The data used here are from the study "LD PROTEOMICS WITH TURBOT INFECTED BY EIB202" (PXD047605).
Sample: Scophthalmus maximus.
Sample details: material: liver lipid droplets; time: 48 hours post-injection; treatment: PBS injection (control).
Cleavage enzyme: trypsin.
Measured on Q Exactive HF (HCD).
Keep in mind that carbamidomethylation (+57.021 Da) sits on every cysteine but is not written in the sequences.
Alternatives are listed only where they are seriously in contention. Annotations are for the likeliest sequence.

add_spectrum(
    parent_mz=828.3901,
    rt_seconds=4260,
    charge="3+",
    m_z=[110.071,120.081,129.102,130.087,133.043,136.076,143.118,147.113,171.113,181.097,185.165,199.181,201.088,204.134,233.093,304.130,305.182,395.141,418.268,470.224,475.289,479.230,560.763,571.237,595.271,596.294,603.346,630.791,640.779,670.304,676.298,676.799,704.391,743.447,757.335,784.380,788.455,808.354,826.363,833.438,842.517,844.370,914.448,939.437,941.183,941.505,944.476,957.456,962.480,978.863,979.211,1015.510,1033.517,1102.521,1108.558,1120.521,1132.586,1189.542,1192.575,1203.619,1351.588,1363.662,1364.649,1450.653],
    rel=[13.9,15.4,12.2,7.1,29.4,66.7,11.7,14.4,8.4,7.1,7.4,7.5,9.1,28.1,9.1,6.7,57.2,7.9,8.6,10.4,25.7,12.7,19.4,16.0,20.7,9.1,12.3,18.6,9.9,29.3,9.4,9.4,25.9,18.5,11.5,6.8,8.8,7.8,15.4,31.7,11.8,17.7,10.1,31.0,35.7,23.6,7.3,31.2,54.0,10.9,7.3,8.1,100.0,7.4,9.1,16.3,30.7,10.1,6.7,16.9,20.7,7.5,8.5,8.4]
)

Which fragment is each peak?
147.113 is y1; 204.134 is y2; 305.182 is y3; 418.268 is y4; 475.289 is y5; 603.346 is y6; 704.391 is y7; 833.438 is y8; 962.480 is y9; 1033.517 is y10; 1132.586 is y11; 1203.619 is y12; 1363.662 is y13; 571.237 is b6; 670.304 is b7; 757.335 is b8; 844.370 is b9; 957.456 is b10; 1120.521 is b11; 1351.588 is b13; 1450.653 is b14; 129.102 is y1-H2O; 130.087 is y1-NH3; 944.476 is y9-H2O; 1015.510 is y10-H2O; 826.363 is b9-H2O; 939.437 is b10-H2O; 143.118 is int AV-CO; 171.113 is int AV; 201.088 is int AE; 395.141 is int YCA; 133.043 is imm C(cam); 136.076 is imm Y

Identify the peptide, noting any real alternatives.
SPEEGAVSSIYCAVAEETQGITGK
Est. probability: 90%
Next best: PSEEGAVSSIYCAVAEETQGITGK - 5%
These differ by one swap of neighbours.

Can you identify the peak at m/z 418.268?
The annotation at m/z 418.268 is y4, which stands for the last 4 residues (ITGK), charge 1+.

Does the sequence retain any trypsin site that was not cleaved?
Missed sites: 0.

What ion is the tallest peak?
It is y10 at m/z 1033.517: the last 10 residues (AEETQGITGK), charge 1+.